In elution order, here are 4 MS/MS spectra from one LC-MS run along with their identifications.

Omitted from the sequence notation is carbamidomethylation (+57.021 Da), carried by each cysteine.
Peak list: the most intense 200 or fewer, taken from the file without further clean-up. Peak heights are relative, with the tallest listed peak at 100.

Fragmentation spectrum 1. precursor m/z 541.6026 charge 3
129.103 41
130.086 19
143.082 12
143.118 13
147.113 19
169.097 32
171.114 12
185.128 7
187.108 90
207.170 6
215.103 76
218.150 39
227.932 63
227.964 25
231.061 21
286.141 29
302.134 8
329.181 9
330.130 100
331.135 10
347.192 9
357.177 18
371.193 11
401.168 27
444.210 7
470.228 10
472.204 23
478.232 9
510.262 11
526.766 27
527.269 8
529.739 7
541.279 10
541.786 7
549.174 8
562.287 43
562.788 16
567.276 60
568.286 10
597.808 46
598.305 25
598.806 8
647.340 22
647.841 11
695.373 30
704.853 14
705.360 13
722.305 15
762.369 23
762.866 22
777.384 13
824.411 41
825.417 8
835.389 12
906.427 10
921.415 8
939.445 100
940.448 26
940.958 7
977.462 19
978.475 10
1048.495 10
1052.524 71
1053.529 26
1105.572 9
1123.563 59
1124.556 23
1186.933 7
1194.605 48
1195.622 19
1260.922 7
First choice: VDDVAALDEKGYEAK
Match probability: 0.99
Next best: nothing close
Modifications: none
Formula: C70H111N17O27
Precursor mass error: +1.5 ppm
Intensity explained: 79%
Neutral mass: 1621.786 Da
Ions assigned:
| m/z | ion |
|---|---|
| 129.103 | y1-H2O |
| 130.086 | y1-NH3 |
| 143.082 | internal AA |
| 143.118 | internal VA-CO |
| 147.113 | y1 |
| 171.114 | internal VA |
| 185.128 | internal AL |
| 187.108 | a2 |
| 215.103 | b2 |
| 218.150 | y2 |
| 231.061 | internal DD |
| 286.141 | internal DVA |
| 302.134 | a3 |
| 329.181 | y3-H2O |
| 330.130 | b3 |
| 331.135 | b3 isotope |
| 347.192 | y3 |
| 357.177 | internal DVAA |
| 371.193 | internal AALD |
| 401.168 | internal DDVA |
| 470.228 | y8++ |
| 478.232 | internal EKGY |
| 510.262 | y4 |
| 526.766 | y9++ |
| 527.269 | y9++ isotope |
| 562.287 | y10++ |
| 562.788 | y10++ isotope |
| 567.276 | y5 |
| 597.808 | y11++ |
| 598.305 | y11++ isotope |
| 598.806 | y11++ 2nd isotope |
| 647.340 | y12++ |
| 647.841 | y12++ isotope |
| 695.373 | y6 |
| 704.853 | y13++ |
| 705.360 | y13++ isotope |
| 762.369 | y14++ |
| 762.866 | y14++ isotope |
| 824.411 | y7 |
| 825.417 | y7 isotope |
| 939.445 | y8 |
| 940.448 | y8 isotope |
| 1052.524 | y9 |
| 1053.529 | y9 isotope |
| 1123.563 | y10 |
| 1194.605 | y11 |

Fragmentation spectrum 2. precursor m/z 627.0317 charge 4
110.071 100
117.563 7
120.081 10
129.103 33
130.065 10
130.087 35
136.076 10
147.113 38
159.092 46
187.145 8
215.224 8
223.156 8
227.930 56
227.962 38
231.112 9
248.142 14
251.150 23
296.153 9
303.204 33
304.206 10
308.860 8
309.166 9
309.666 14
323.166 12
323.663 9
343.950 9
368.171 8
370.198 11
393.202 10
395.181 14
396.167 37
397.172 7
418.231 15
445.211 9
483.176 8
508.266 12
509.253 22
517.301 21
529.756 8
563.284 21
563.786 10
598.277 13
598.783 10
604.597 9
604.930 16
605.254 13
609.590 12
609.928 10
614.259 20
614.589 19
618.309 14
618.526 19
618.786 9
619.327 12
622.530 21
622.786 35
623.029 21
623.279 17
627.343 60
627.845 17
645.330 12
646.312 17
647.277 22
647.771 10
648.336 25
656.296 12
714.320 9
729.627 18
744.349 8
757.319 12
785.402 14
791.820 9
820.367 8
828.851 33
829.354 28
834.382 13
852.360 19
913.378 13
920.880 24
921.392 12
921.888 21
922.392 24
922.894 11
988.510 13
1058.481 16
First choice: QFHLHWGSSDDHGSEHMVDGVK
Match probability: 0.90
Next best: nothing close
Modifications: none
Formula: C108H153N33O35S
Precursor mass error: +2.0 ppm
Intensity explained: 55%
Neutral mass: 2504.098 Da
Ions assigned:
| m/z | ion |
|---|---|
| 110.071 | imm H |
| 120.081 | imm F |
| 129.103 | y1-H2O |
| 130.087 | y1-NH3 |
| 147.113 | y1 |
| 159.092 | imm W |
| 223.156 | internal HL-CO |
| 248.142 | a2 |
| 251.150 | internal HL |
| 303.204 | y3 |
| 304.206 | y3 isotope |
| 323.166 | b5-H2O++ |
| 323.663 | b5-NH3++ |
| 393.202 | y7++ |
| 395.181 | b3-H2O |
| 396.167 | b3-NH3 |
| 397.172 | b3-NH3 isotope |
| 418.231 | y4 |
| 445.211 | b7-NH3++ |
| 508.266 | b4-H2O |
| 509.253 | b4-NH3 |
| 517.301 | y5 |
| 529.756 | y10++ |
| 598.277 | b10++ |
| 598.783 | b10++ isotope |
| 622.530 | p-H2O++++ |
| 622.786 | p-NH3++++ |
| 645.330 | b5-H2O |
| 646.312 | b5-NH3 |
| 647.277 | b11-NH3++ |
| 648.336 | y6 |
| 785.402 | y7 |
| 791.820 | y15-NH3++ |
| 828.851 | y16++ |
| 829.354 | y16++ isotope |
| 852.360 | b15-NH3++ |
| 913.378 | y17-NH3++ |
| 920.880 | b16-NH3++ |
| 1058.481 | y10 |

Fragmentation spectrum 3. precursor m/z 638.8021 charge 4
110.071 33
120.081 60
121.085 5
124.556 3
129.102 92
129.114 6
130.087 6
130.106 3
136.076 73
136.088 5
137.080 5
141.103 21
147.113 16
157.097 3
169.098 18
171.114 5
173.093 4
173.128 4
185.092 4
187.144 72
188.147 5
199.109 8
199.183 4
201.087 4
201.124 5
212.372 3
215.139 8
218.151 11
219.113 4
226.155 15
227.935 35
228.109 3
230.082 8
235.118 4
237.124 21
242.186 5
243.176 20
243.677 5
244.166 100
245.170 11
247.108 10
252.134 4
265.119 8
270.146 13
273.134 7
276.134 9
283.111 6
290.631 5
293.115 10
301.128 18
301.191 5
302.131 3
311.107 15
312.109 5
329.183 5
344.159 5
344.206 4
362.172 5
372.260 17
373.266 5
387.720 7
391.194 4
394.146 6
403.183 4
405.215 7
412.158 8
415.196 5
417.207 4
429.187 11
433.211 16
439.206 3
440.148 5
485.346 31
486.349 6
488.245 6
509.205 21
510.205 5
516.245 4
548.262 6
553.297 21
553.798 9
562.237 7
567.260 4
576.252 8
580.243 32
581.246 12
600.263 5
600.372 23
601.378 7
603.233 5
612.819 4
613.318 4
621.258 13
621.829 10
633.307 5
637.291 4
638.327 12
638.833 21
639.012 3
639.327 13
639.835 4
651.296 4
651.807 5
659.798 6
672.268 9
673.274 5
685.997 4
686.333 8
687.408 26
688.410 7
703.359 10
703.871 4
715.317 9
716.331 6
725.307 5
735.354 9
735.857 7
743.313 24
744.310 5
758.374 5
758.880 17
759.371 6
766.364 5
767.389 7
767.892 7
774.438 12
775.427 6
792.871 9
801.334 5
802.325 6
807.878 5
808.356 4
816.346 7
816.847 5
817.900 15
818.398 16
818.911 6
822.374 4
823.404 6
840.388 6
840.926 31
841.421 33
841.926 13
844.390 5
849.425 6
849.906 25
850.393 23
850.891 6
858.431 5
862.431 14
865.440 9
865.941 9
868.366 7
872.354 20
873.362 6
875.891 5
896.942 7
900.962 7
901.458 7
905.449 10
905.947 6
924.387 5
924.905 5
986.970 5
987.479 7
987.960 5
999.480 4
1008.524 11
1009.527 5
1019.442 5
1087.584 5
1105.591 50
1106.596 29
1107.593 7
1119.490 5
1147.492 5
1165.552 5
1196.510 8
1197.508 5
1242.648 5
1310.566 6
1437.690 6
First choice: APTYM(+15.99)YEFQYHPSFSSDLKPK
Match probability: 0.99
Next best: nothing close
Modifications: oxidation on M5
Formula: C119H166N26O35S
Precursor mass error: +2.5 ppm
Intensity explained: 66%
Neutral mass: 2551.179 Da
Ions assigned:
| m/z | ion |
|---|---|
| 110.071 | imm H |
| 120.081 | imm F |
| 121.085 | imm F isotope |
| 129.102 | y1-H2O |
| 130.087 | y1-NH3 |
| 130.106 | y1-H2O isotope |
| 136.076 | imm Y |
| 137.080 | imm Y isotope |
| 141.103 | a2 |
| 147.113 | y1 |
| 157.097 | internal PS-CO |
| 169.098 | b2 |
| 171.114 | internal PT-CO |
| 185.092 | internal PS |
| 199.109 | internal PT |
| 226.155 | y2-H2O |
| 235.118 | internal HP |
| 237.124 | internal TY-CO |
| 242.186 | internal LK |
| 243.176 | y4++ |
| 243.677 | y4++ isotope |
| 244.166 | y2 |
| 245.170 | y2 isotope |
| 247.108 | internal TY-H2O |
| 252.134 | b3-H2O |
| 265.119 | internal TY |
| 270.146 | b3 |
| 273.134 | internal YH-CO |
| 276.134 | internal FQ |
| 283.111 | internal YM(+15.99)-CO |
| 293.115 | internal YE |
| 301.128 | internal YH |
| 302.131 | internal YH isotope |
| 311.107 | internal YM(+15.99) |
| 312.109 | internal YM(+15.99) isotope |
| 344.159 | internal PTY-H2O |
| 344.206 | y6++ |
| 362.172 | internal PTY |
| 372.260 | y3 |
| 373.266 | y3 isotope |
| 387.720 | y7++ |
| 394.146 | internal TYM(+15.99)-H2O |
| 403.183 | internal SSDL |
| 405.215 | a4 |
| 412.158 | internal TYM(+15.99) |
| 415.196 | b4-H2O |
| 429.187 | internal QYH |
| 433.211 | b4 |
| 440.148 | internal M(+15.99)YE |
| 485.346 | y4 |
| 486.349 | y4 isotope |
| 509.205 | internal PTYM(+15.99) |
| 510.205 | internal PTYM(+15.99) isotope |
| 516.245 | b5-CH4SO |
| 553.297 | y10++ |
| 553.798 | y10++ isotope |
| 562.237 | b5-H2O |
| 580.243 | b5 |
| 581.246 | b5 isotope |
| 600.372 | y5 |
| 601.378 | y5 isotope |
| 612.819 | y11-H2O++ |
| 613.318 | y11-NH3++ |
| 621.829 | y11++ |
| 672.268 | internal PTYM(+15.99)Y |
| 673.274 | internal PTYM(+15.99)Y isotope |
| 687.408 | y6 |
| 688.410 | y6 isotope |
| 703.359 | y12++ |
| 715.317 | a6 |
| 743.313 | b6 |
| 744.310 | b6 isotope |
| 758.880 | y13-NH3++ |
| 767.389 | y13++ |
| 767.892 | y13++ isotope |
| 774.438 | y7 |
| 808.356 | b7-CH4SO |
| 816.346 | b13++ |
| 816.847 | b13++ isotope |
| 840.926 | y14++ |
| 841.421 | y14++ isotope |
| 841.926 | y14++ 2nd isotope |
| 872.354 | b7 |
| 873.362 | b7 isotope |
| 896.942 | y15-NH3++ |
| 905.449 | y15++ |
| 905.947 | y15++ isotope |
| 924.387 | b15-H2O++ |
| 986.970 | y16++ |
| 987.479 | y16++ isotope |
| 1087.584 | y10-H2O |
| 1105.591 | y10 |
| 1106.596 | y10 isotope |
| 1107.593 | y10 2nd isotope |
| 1242.648 | y11 |

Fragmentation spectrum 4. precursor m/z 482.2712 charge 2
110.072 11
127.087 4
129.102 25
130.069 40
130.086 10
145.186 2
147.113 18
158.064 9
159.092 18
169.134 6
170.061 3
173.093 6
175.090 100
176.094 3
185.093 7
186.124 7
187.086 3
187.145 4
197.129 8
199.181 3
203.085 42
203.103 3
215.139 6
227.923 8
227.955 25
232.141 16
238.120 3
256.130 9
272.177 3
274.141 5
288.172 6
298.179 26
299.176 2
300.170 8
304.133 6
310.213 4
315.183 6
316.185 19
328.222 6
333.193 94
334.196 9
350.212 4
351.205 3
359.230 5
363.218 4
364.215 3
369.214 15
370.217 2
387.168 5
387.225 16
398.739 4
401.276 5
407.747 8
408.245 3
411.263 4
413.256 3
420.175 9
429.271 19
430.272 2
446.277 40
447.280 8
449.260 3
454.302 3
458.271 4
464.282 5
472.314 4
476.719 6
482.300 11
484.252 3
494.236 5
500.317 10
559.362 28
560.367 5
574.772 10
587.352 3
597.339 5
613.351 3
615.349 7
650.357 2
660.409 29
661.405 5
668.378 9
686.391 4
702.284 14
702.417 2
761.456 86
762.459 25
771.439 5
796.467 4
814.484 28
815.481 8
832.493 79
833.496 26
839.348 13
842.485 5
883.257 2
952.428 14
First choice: MATTLLWK
Match probability: 0.99
Next best: nothing close
Modifications: none
Formula: C45H74N10O11S
Precursor mass error: +2.0 ppm
Intensity explained: 68%
Neutral mass: 962.528 Da
Ions assigned:
| m/z | ion |
|---|---|
| 129.102 | y1-H2O |
| 130.086 | y1-NH3 |
| 147.113 | y1 |
| 159.092 | imm W |
| 173.093 | internal AT |
| 175.090 | a2 |
| 176.094 | a2 isotope |
| 185.093 | internal TT-H2O |
| 187.145 | internal TL-CO |
| 197.129 | internal TL-H2O |
| 203.085 | b2 |
| 203.103 | internal TT |
| 215.139 | internal TL |
| 256.130 | internal ATT-H2O |
| 272.177 | internal LW-CO |
| 274.141 | internal ATT |
| 300.170 | internal LW |
| 304.133 | b3 |
| 310.213 | internal TLL-H2O |
| 315.183 | y2-H2O |
| 316.185 | internal TTL |
| 328.222 | internal TLL |
| 333.193 | y2 |
| 334.196 | y2 isotope |
| 387.168 | b4-H2O |
| 387.225 | internal ATTL |
| 407.747 | y7-H2O++ |
| 408.245 | y7-H2O++ isotope |
| 413.256 | internal LLW |
| 429.271 | internal TTLL |
| 430.272 | internal TTLL isotope |
| 446.277 | y3 |
| 447.280 | y3 isotope |
| 559.362 | y4 |
| 560.367 | y4 isotope |
| 660.409 | y5 |
| 761.456 | y6 |
| 762.459 | y6 isotope |
| 814.484 | y7-H2O |
| 815.481 | y7-H2O isotope |
| 832.493 | y7 |
| 833.496 | y7 isotope |

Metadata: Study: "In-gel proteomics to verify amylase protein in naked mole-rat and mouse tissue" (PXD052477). Species listed for the study: Mus musculus and Heterocephalus glaber. Conditions of this sample: extract: in-gel tryptic digest. The peptides result from digestion with trypsin. Fragmentation by HCD; spectra measured on Orbitrap Exploris 480.